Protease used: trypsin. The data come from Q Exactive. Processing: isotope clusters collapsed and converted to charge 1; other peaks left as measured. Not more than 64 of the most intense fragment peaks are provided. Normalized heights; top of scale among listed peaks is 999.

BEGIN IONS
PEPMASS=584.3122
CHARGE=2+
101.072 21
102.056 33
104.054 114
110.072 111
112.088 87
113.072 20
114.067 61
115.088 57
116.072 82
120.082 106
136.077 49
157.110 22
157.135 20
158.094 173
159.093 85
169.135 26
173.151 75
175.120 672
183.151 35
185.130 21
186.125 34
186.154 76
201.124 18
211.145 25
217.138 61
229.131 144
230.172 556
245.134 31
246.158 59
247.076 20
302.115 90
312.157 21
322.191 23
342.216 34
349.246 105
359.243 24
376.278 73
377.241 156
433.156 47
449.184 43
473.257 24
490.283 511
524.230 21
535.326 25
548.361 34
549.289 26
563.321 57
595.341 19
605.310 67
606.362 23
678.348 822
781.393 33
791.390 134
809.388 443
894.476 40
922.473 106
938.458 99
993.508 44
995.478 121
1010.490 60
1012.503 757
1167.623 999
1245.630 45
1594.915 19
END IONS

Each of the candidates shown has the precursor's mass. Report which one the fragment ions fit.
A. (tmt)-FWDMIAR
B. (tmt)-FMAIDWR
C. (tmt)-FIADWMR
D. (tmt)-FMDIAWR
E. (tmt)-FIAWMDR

A fits best. Matches (b and y ions) = 12 for A, 4 for B, 4 for C, 4 for D and 4 for E.

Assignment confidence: 0.99
Annotation:
- 175.120: y1
- 246.158: y2
- 359.243: y3
- 490.283: y4
- 605.310: y5
- 791.390: y6
- 377.241: b1
- 563.321: b2
- 678.348: b3
- 809.388: b4
- 922.473: b5
- 993.508: b6
- 157.110: y1-H2O
- 158.094: y1-NH3
- 229.131: y2-NH3
- 342.216: y3-NH3
- 473.257: y4-NH3
- 349.246: a1
- 535.326: a2
- 781.393: a4
- 894.476: a5
- 1167.623: p
- 157.135: int IA-CO
- 185.130: int IA
- 217.138: int MI-CO
- 245.134: int MI
- 247.076: int DM
- 302.115: int WD
- 433.156: int WDM
- 104.054: M immonium
- 112.088: R-NH3 immonium
- 120.082: F immonium
- 159.093: W immonium
- 230.172: tag ion